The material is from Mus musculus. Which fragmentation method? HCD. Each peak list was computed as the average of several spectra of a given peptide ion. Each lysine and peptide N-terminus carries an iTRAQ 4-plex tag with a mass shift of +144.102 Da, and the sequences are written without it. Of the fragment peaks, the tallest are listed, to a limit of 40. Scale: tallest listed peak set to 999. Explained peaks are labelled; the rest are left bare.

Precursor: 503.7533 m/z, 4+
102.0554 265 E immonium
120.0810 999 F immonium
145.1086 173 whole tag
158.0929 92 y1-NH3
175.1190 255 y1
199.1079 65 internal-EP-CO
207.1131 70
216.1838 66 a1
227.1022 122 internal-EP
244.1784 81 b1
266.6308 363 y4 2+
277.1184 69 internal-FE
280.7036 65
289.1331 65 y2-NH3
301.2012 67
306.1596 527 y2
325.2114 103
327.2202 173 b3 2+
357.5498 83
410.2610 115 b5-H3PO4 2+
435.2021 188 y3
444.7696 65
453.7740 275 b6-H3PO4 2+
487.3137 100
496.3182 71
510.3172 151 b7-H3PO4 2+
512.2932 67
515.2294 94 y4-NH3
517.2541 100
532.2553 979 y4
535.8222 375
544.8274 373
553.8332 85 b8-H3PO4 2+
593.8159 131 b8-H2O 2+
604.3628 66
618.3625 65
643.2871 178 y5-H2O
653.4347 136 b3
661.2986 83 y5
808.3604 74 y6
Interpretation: VHKPS[Phospho]SLSFEPEMR (confidence 70%) / VHKPSS[Phospho]LSFEPEMR (confidence 25%)
From protein: WD repeat and FYVE domain-containing protein 3 (Wdfy3, Q6VNB8); Residues: 965-978; Organism: Mus musculus